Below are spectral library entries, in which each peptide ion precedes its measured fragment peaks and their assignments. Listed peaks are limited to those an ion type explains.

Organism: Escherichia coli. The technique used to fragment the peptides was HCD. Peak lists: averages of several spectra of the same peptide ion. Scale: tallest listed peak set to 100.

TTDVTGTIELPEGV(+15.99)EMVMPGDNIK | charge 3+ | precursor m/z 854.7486
m/z 185.09, Int. 6.6 b2-H2O
m/z 199.11, Int. 5.9 internal-PE-CO
m/z 201.12, Int. 6.3 internal-VT
m/z 203.10, Int. 5.8 b2
m/z 215.14, Int. 5.9 internal-TI
m/z 227.10, Int. 12.1 internal-PE
m/z 228.13, Int. 5.2 internal-NI
m/z 284.12, Int. 18.2 internal-PEG
m/z 300.12, Int. 6.3 b3-H2O
m/z 318.13, Int. 14.0 b3
m/z 322.17, Int. 5.9 y6 2+
m/z 374.24, Int. 7.4 y3
m/z 384.15, Int. 7.8 internal-PGDN
m/z 389.20, Int. 6.5 a4
m/z 417.20, Int. 7.9 b4
m/z 497.23, Int. 10.9 internal-PGDNI
m/z 518.25, Int. 6.2 b5
m/z 546.29, Int. 5.9 y5
m/z 625.33, Int. 10.8 y6-H2O
m/z 626.31, Int. 6.9 y6-NH3
m/z 643.34, Int. 100.0 y6
m/z 658.30, Int. 8.1 b7-H2O
m/z 676.32, Int. 6.8 b7
m/z 756.37, Int. 5.7 y7-H2O
m/z 766.36, Int. 9.1 y14 2+
m/z 771.38, Int. 9.5 b8-H2O
m/z 774.38, Int. 35.2 y7
m/z 789.40, Int. 7.8 b8
m/z 856.43, Int. 15.6 y8-NH3
m/z 873.45, Int. 17.6 y8
m/z 900.43, Int. 12.2 b9-H2O
m/z 918.44, Int. 10.9 b9
m/z 919.45, Int. 5.5 b9 13C
m/z 1004.49, Int. 11.1 y9
m/z 1013.52, Int. 15.6 b10-H2O
m/z 1031.52, Int. 13.5 b10
m/z 1133.54, Int. 11.1 y10
Estimated probability: 0.99

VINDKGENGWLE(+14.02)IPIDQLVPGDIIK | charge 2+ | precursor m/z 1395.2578
m/z 213.16, Int. 3.1 b2
m/z 260.20, Int. 2.8 y2
m/z 270.11, Int. 6.4 internal-PGD
m/z 326.17, Int. 2.5 internal-PID
m/z 358.17, Int. 2.9 internal-NDK
m/z 373.28, Int. 4.9 y3
m/z 383.19, Int. 12.8 internal-PGDI
m/z 442.23, Int. 3.1 b4
m/z 454.23, Int. 4.0 internal-PIDQ
m/z 496.28, Int. 8.7 internal-PGDII
m/z 570.32, Int. 2.7 b5
m/z 624.37, Int. 3.7 y6-H2O
m/z 627.34, Int. 3.2 b6
m/z 642.38, Int. 100.0 y6
m/z 741.45, Int. 11.1 y7
m/z 756.39, Int. 5.4 b7
m/z 854.53, Int. 2.8 y8
m/z 870.43, Int. 3.6 b8
m/z 965.57, Int. 4.5 y9-NH3
m/z 982.60, Int. 6.9 y9
m/z 1096.50, Int. 2.6 b10-NH3
m/z 1097.62, Int. 4.4 y10
m/z 1098.61, Int. 2.4 y10 13C
m/z 1113.53, Int. 2.6 b10
m/z 1174.63, Int. 2.2 y21 2+
m/z 1226.62, Int. 3.2 b11
m/z 1307.76, Int. 47.2 y12
m/z 1351.67, Int. 2.2 b12-H2O
m/z 1352.65, Int. 3.5 b12-NH3
m/z 1369.67, Int. 6.7 b12
m/z 1420.85, Int. 7.8 y13
m/z 1421.83, Int. 4.7 y13 13C
m/z 1454.75, Int. 2.7 a13
m/z 1464.74, Int. 3.1 b13-H2O
m/z 1465.73, Int. 7.2 b13-NH3
m/z 1482.76, Int. 19.0 b13
m/z 1563.89, Int. 4.2 y14
m/z 1807.90, Int. 2.9 b16
m/z 2131.10, Int. 2.8 b19-NH3
m/z 2148.13, Int. 8.0 b19
Estimated probability: 0.99